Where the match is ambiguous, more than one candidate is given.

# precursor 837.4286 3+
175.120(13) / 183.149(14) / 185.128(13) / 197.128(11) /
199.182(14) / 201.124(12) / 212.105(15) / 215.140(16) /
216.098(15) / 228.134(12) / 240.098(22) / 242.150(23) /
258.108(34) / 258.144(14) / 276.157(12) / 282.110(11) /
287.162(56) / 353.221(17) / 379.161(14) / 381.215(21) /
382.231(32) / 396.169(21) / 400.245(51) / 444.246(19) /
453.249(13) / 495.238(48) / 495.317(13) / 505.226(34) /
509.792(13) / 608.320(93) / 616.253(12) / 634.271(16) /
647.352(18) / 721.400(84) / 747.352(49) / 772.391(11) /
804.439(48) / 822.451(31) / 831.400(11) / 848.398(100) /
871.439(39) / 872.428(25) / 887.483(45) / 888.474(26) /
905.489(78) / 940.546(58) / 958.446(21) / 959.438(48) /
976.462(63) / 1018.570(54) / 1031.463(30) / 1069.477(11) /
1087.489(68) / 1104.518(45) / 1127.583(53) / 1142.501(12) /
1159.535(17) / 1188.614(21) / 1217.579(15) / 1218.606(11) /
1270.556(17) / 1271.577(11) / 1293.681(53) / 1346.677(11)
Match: [Gln->pyro-Glu]-QFHVLLTTIQELQQTLENDEK, probability 99%
Molecular formula: C111H176N28O38; Precursor error: -2.4 ppm; Intensity explained: 62%; Cleavages seen: 13 of 20; Protein: THO complex subunit 7 homolog (thoc7, Q6DGZ3); Position in protein: 167-187; Taxon: Danio rerio; Precursor neutral mass: 2509.264 Da; Order taken from the database: Q1-H3, T8-E11, N18-D19, E20-K21
Fragment annotation:
175.120(13) (?) / 183.149(14) (?) / 185.128(13) (?) / 197.128(11) (int LT-18) /
199.182(14) (?) / 201.124(12) (?) / 212.105(15) (?) / 215.140(16) (int LT) /
216.098(15) (?) / 228.134(12) (?) / 240.098(22) (int QE-18) / 242.150(23) (int IQ) /
258.108(34) (int QE) / 258.144(14) (y2-18) / 276.157(12) (y2) / 282.110(11) (?) /
287.162(56) (?) / 353.221(17) (?) / 379.161(14) (?) / 381.215(21) (?) /
382.231(32) (?) / 396.169(21) (b3) / 400.245(51) (?) / 444.246(19) (int TTIQ) /
453.249(13) (b8-18^2) / 495.238(48) (b4) / 495.317(13) (?) / 505.226(34) (y4) /
509.792(13) (b9-18^2) / 608.320(93) (b5) / 616.253(12) (y5-18) / 634.271(16) (y5) /
647.352(18) (b11^2) / 721.400(84) (b6) / 747.352(49) (y6) / 772.391(11) (?) /
804.439(48) (b7-18) / 822.451(31) (b7) / 831.400(11) (?) / 848.398(100) (y7) /
871.439(39) (?) / 872.428(25) (?) / 887.483(45) (?) / 888.474(26) (?) /
905.489(78) (b8-18) / 940.546(58) (?) / 958.446(21) (y8-18) / 959.438(48) (y8-17) /
976.462(63) (y8) / 1018.570(54) (b9-18) / 1031.463(30) (?) / 1069.477(11) (?) /
1087.489(68) (y9-17) / 1104.518(45) (y9) / 1127.583(53) (?) / 1142.501(12) (?) /
1159.535(17) (?) / 1188.614(21) (?) / 1217.579(15) (y10) / 1218.606(11) (?) /
1270.556(17) (?) / 1271.577(11) (?) / 1293.681(53) (b11) / 1346.677(11) (?)

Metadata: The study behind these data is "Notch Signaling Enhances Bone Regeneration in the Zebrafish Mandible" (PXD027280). Species sampled: Danio rerio. Recorded for this sample: material: regenerating mandible tissue. Protease: trypsin. Tandem mass spectra were obtained on Q Exactive HF. Fragments with a clear isotope pattern were recalculated as singly charged ions.